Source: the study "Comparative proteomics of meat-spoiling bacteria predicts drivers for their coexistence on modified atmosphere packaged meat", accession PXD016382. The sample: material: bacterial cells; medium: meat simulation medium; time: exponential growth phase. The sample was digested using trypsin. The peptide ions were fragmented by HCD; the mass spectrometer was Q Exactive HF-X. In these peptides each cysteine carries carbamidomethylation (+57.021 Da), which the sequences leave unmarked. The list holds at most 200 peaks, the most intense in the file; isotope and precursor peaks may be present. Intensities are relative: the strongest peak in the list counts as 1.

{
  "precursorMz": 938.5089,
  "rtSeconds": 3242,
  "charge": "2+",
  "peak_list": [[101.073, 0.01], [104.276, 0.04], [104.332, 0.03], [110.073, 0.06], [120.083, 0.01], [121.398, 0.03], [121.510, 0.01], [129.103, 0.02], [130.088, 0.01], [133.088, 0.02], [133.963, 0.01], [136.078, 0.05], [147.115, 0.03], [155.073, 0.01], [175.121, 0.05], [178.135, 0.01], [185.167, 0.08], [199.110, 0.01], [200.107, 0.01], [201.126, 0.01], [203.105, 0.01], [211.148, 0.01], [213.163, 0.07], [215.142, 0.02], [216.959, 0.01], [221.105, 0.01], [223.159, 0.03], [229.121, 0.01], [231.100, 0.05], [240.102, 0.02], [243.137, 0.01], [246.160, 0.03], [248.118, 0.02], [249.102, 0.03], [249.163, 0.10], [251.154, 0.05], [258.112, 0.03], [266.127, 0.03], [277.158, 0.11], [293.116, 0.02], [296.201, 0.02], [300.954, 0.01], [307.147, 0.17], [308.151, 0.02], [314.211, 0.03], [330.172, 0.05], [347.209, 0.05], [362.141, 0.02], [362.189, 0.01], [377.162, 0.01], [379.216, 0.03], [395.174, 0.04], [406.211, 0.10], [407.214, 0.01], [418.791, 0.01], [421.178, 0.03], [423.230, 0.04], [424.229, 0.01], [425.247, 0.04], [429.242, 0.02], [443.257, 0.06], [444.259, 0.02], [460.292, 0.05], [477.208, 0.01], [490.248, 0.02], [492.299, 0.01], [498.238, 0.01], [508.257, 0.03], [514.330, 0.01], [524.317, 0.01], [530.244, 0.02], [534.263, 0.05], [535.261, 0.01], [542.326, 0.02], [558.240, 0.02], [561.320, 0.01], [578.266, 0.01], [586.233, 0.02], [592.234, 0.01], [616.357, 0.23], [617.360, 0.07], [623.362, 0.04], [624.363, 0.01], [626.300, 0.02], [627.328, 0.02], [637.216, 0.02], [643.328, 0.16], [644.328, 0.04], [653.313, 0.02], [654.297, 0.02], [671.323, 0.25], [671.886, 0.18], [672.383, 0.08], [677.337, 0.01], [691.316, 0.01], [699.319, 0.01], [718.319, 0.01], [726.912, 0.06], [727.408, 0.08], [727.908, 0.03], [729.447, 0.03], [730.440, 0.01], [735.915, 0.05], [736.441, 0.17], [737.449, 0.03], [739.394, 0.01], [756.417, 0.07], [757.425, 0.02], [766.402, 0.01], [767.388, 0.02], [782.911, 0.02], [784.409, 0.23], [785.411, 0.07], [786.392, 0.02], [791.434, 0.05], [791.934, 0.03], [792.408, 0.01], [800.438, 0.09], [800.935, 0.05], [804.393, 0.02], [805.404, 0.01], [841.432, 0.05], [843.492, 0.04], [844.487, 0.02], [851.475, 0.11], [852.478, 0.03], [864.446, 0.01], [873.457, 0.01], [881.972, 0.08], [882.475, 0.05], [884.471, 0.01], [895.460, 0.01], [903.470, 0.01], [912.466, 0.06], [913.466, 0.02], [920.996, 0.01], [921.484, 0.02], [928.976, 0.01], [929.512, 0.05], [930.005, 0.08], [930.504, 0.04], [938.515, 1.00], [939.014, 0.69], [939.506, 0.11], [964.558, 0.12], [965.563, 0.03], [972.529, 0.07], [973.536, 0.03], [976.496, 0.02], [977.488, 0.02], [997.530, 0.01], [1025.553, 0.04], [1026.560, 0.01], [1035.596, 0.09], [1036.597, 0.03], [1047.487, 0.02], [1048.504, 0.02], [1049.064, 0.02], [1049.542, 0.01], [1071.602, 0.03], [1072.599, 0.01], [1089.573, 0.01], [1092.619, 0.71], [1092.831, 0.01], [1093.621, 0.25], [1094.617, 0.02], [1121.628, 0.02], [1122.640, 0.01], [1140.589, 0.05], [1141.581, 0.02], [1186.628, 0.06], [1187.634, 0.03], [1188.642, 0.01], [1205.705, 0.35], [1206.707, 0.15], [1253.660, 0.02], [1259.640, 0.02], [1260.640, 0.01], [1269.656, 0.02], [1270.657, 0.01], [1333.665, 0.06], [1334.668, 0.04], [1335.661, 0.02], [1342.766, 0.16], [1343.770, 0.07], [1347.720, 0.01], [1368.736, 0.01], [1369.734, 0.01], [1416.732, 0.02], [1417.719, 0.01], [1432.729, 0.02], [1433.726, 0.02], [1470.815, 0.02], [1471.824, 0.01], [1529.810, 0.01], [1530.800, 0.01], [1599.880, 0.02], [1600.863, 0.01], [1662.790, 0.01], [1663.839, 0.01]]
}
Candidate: IYEQHLGAIDLYLTAR
Confidence in the match: 90%
Mods: none | Cleavages seen: 15 of 15 | From protein: Peptidoglycan binding domain protein (BN424_mp0035, A0A1Z5AWZ2) | Residues: 276-291 | Taxon: Carnobacterium maltaromaticum | Neutral mass: 1875.003 Da | Stretches of unproven order: none
Marked peaks:
- 175.121: y1
- 246.160: y2
- 347.209: y3
- 460.292: y4
- 623.362: y5
- 736.441: y6
- 851.475: y7
- 964.558: y8
- 1035.596: y9
- 1092.619: y10
- 1205.705: y11
- 1342.766: y12
- 671.886: y12²⁺
- 1470.815: y13
- 735.915: y13²⁺
- 1599.880: y14
- 800.438: y14²⁺
- 881.972: y15²⁺
- 277.158: b2
- 534.263: b4
- 671.323: b5
- 784.409: b6
- 841.432: b7
- 912.466: b8
- 1025.553: b9
- 1140.589: b10
- 1253.660: b11
- 1416.732: b12
- 1529.810: b13
- 726.912: y13-H2O²⁺
- 727.408: y13-NH3²⁺
- 791.434: y14-H2O²⁺
- 873.457: y15-NH3²⁺
- 653.313: b5-H2O
- 654.297: b5-NH3
- 766.402: b6-H2O
- 767.388: b6-NH3
- 249.163: a2
- 643.328: a5
- 756.417: a6
- 884.471: a8
- 929.512: prec-H2O²⁺
- 930.005: prec-NH3²⁺
- 938.515: prec²⁺
- 201.126: internal-ID-CO
- 215.142: internal-LT
- 223.159: internal-HL-CO
- 229.121: internal-ID
- 240.102: internal-EQ-H2O
- 251.154: internal-HL
- 258.112: internal-EQ
- 266.127: internal-QH
- 293.116: internal-YE
- 377.162: internal-EQH-H2O
- 379.216: internal-QHL
- 395.174: internal-EQH
- 421.178: internal-YEQ
- 508.257: internal-EQHL
- 558.240: internal-YEQH
- 101.073: imm Q
- 110.073: imm H
- 136.078: imm Y
- 535.261: b4 iso1
- 624.363: y5 iso1
- 644.328: a5 iso1
- 672.383: y12²⁺ iso1
- 727.908: y13-NH3²⁺ iso1
- 737.449: y6 iso1
- 757.425: a6 iso1
- 785.411: b6 iso1
- 791.934: y14-H2O²⁺ iso1
- 800.935: y14²⁺ iso1
- 852.478: y7 iso1
- 882.475: y15²⁺ iso1
- 913.466: b8 iso1
- 930.504: prec-NH3²⁺ iso1
- 939.014: prec²⁺ iso1
- 965.563: y8 iso1
- 1026.560: b9 iso1
- 1036.597: y9 iso1
- 1093.621: y10 iso1
- 1094.617: y10 iso2
- 1206.707: y11 iso1
- 1343.770: y12 iso1
- 1471.824: y13 iso1
Probably co-isolated: VITEVM(ox)DVENLPLVCK/2 at m/z 937.99, with y1 147.115, b2 213.163, y2 307.147, b3 314.211, b4 443.257, b5 542.326, y5 616.357, y6 729.447, b7 804.393, y7 843.492, y8 972.529, y9 1071.602, y10 1186.628, b11 1259.640, y11 1333.665, y12 1432.729